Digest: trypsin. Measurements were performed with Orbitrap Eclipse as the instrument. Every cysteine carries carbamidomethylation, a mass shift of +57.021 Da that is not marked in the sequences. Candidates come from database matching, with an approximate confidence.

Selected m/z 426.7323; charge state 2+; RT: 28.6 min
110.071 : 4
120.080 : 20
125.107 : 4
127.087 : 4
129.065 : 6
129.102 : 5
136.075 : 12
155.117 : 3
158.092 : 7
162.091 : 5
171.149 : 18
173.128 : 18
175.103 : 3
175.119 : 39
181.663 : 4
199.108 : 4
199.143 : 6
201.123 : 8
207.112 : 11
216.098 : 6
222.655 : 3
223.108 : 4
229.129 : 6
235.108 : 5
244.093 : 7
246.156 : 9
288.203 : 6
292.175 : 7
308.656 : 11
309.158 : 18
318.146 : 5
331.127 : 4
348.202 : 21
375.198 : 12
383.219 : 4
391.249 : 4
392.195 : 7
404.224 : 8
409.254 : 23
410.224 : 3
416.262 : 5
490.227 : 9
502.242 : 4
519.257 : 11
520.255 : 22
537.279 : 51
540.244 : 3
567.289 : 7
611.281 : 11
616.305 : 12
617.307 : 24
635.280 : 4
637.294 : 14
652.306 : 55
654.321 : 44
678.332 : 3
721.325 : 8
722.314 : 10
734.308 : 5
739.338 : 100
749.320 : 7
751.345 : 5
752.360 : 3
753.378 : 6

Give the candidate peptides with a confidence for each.
1. VVSYGATR, 98%

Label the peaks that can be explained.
{"imm. Y": 136.075, "y1-NH3+": 158.092, "a2+": 171.149, "y1+": 175.119, "b2+": 199.143, "y4+": 404.224, "y5+": 567.289, "y6-NH3+": 637.294, "y6+": 654.321, "y7+": 753.378}

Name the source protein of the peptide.
Biotin-dependent 3-methylcrotonyl-coenzyme A carboxylase alpha1 subunit (accA2, P71538), residues 392 to 399.